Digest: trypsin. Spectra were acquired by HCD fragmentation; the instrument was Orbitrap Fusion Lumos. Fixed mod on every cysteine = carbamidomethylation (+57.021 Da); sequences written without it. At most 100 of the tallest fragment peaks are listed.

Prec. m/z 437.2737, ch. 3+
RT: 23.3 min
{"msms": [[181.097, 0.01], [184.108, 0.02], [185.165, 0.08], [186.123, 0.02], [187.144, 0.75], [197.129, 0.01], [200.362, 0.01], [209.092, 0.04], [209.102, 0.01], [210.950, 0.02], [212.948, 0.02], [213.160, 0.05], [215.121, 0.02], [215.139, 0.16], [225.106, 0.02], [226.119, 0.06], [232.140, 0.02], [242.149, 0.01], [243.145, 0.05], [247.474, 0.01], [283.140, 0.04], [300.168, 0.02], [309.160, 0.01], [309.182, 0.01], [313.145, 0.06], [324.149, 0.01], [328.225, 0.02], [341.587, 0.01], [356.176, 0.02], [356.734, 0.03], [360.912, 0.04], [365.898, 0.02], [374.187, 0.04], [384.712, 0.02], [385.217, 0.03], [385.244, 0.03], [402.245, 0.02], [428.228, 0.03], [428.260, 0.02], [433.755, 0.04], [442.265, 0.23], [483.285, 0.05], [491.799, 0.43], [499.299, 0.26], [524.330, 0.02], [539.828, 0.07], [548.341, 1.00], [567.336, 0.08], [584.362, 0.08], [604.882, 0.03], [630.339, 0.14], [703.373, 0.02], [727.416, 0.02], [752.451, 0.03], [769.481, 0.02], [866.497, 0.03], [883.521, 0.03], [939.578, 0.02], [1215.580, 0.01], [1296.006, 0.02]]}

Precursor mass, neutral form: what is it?
1308.799 Da, which is the difference m/z − 1.00728 multiplied by 3.

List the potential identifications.
TIIVNGKPVRGR, very strong

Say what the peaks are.
232.140 → y2
584.362 → y5
356.734 → y6 2+
769.481 → y7
385.244 → y7 2+
883.521 → y8
442.265 → y8 2+
491.799 → y9 2+
548.341 → y10 2+
365.898 → y10 3+
604.882 → y11 2+
215.139 → b2
328.225 → b3
567.336 → y5-NH3
752.451 → y7-NH3
866.497 → y8-NH3
433.755 → y8-NH3 2+
483.285 → y9-NH3 2+
539.828 → y10-NH3 2+
197.129 → b2-H2O
187.144 → a2
185.165 → int. IV-CO
186.123 → int. GK
213.160 → int. IV
300.168 → int. NGK